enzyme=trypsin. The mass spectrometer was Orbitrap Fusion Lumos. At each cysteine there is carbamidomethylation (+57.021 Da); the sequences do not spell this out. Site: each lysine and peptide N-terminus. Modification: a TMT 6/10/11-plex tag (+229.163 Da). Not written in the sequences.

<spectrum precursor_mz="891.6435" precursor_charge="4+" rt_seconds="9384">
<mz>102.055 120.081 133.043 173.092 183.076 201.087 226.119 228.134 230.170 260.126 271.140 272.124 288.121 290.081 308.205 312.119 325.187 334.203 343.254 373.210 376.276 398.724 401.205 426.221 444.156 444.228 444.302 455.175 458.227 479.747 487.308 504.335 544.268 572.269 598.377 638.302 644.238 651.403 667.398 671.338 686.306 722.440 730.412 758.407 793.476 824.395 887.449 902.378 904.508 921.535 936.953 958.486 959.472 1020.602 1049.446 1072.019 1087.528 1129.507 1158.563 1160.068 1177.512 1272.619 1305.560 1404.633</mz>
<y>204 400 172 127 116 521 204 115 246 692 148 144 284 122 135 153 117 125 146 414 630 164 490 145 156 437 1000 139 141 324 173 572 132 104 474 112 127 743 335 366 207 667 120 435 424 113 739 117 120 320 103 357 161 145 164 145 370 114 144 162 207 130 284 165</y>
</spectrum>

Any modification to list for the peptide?
Yes, modified as follows: oxidation on M14.

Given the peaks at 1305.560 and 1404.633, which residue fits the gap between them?
Here the gap is 99.073, a match for valine (V) with its residue mass of 99.068.

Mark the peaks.
y3 426.221 | y5 686.306 | y7 902.378 | y8 1049.446 | y9 1177.512 | y10 1305.560 | y11 1404.633 | b1 343.254 | b2 444.302 | b4 598.377 | b5 758.407 | b6 887.449 | b7 958.486 | b8 1087.528 | b9 1158.563 | a5 730.412 | internal AEA 272.124 | internal PGCE 444.156 | internal CFF 455.175 | internal PGCEAE 644.238 | E immonium 102.055 | F immonium 120.081 | C(cam) immonium 133.043 | tag ion 230.170

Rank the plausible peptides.
LTPGCEAEAEAEAM[Oxidation]CFFVQQFTDMEHNR
Probability: 0.99
Runners-up: nothing close

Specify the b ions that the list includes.
b1, b2, b4, b5, b6, b7, b8 and b9.

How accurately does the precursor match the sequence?
Compared with the calculated m/z (891.6439), the error amounts to -0.4 ppm.

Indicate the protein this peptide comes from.
Fatty acid synthase (FASN, A0ABI7YDG3), residues 2512 to 2539.